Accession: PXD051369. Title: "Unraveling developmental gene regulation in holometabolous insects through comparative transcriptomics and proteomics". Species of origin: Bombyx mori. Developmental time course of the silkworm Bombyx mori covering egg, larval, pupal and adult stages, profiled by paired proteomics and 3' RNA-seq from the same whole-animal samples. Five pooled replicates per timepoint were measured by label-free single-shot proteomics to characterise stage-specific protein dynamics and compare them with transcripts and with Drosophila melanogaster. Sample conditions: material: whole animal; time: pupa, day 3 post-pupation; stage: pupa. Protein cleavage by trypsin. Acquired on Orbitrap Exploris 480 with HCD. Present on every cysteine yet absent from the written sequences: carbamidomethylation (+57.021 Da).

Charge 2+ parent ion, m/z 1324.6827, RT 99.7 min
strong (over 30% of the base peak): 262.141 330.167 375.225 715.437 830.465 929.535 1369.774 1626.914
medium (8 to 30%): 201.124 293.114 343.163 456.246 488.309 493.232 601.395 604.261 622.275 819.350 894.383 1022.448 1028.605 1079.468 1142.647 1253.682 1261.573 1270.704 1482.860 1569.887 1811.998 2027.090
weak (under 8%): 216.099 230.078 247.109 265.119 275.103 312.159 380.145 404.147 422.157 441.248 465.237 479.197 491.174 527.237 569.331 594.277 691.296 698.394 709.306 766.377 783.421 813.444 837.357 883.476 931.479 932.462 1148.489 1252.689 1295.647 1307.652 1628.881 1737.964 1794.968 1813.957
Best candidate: SLEYESQGQGSIVQNVVN(deam)NLIIDK
Confidence: 95%
Alternatives: none
Molecular formula: C114H186N30O42
Mass error: +6.3 ppm
Bond coverage: 21 of 23
Order not shown by the fragments: S1-L2, D23-K24
What each peak is: 201.124 [b2], 216.099 [int. SQ], 230.078 [int. N(deam)N], 262.141 [y2], 265.119 [int. EY-CO], 275.103 [int. EY-H2O], 293.114 [int. EY], 312.159 [b3-H2O], 330.167 [b3], 343.163 [int. N(deam)NL], 375.225 [y3], 380.145 [int. YES], 404.147 [int. EYE-H2O], 422.157 [int. EYE], 441.248 [int. VQNV], 456.246 [int. N(deam)NLI], 465.237 [a4], 488.309 [y4], 493.232 [b4], 594.277 [a5], 601.395 [y5], 604.261 [b5-H2O], 622.275 [b5], 691.296 [b6-H2O], 709.306 [b6], 715.437 [y6], 813.444 [y7-NH3], 819.350 [b7-H2O], 830.465 [y7], 894.383 [b8], 929.535 [y8], 1022.448 [b9], 1028.605 [y9], 1079.468 [b10], 1142.647 [y10], 1148.489 [b11-H2O], 1252.689 [y11-H2O], 1253.682 [y11-NH3], 1261.573 [b12-H2O], 1270.704 [y11], 1369.774 [y12], 1482.860 [y13], 1569.887 [y14], 1626.914 [y15], 1794.968 [y17-NH3], 1811.998 [y17], 2027.090 [y19]